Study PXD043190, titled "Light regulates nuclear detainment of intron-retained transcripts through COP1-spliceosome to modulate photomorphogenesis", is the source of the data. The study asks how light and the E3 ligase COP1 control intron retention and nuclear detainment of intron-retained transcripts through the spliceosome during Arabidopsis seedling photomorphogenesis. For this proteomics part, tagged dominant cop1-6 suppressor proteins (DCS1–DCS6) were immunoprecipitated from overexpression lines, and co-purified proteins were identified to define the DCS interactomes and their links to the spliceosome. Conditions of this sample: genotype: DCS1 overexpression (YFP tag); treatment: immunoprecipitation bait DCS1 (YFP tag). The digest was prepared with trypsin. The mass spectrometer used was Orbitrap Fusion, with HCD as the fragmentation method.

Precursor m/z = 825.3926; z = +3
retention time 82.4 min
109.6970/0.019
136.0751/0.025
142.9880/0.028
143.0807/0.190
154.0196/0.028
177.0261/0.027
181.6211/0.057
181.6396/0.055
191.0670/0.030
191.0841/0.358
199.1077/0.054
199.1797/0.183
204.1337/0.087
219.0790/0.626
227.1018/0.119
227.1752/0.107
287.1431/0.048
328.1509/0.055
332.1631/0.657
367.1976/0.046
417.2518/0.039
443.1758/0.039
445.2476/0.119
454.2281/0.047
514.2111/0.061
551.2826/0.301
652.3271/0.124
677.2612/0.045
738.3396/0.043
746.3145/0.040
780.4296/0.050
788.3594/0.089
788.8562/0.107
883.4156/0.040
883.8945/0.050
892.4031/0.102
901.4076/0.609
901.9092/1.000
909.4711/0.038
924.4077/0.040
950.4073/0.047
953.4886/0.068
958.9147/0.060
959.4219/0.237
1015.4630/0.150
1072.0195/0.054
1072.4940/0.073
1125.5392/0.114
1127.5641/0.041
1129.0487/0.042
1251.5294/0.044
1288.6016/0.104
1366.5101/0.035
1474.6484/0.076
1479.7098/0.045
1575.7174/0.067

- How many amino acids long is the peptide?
  22 residues in total.

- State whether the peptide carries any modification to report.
  No, none.

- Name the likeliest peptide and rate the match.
  SMLILDPETGEYSEEKTPSYGK
P(correct): 99%
Also possible: n/a

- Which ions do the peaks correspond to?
  136.0751 immonium Y
191.0841 a2
199.1077 int. TP
199.1797 int. LI-CO
204.1337 y2
219.0790 b2
227.1018 int. PE
227.1752 int. LI
328.1509 int. PET
332.1631 b3
367.1976 y3
417.2518 a4
443.1758 int. DPET
445.2476 b4
454.2281 y4
514.2111 int. PETGE
551.2826 y5
652.3271 y6
780.4296 y7
788.3594 y14 2+
788.8562 y14 2+ 13C
892.4031 y16-H2O 2+
901.4076 y16 2+
901.9092 y16 2+ 13C
909.4711 y8
950.4073 y17-NH3 2+
958.9147 y17 2+
1015.4630 y18 2+
1125.5392 y10
1288.6016 y11
1474.6484 y13
1575.7174 y14

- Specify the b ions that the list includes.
  b2, b3 and b4.

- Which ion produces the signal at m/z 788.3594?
  m/z: 788.3594 | Ion: y14 2+ | Description: the last 14 residues (TGEYSEEKTPSYGK), charge 2+

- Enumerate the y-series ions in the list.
  y2, y3, y4, y5, y6, y7, y8, y10, y11, y13, y14, y16, y17 and y18.

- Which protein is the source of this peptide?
  Divinyl chlorophyllide a 8-vinyl-reductase, chloroplastic (DVR, Q1H537), residues 371 to 392; it is shared, with other genes numbering 1.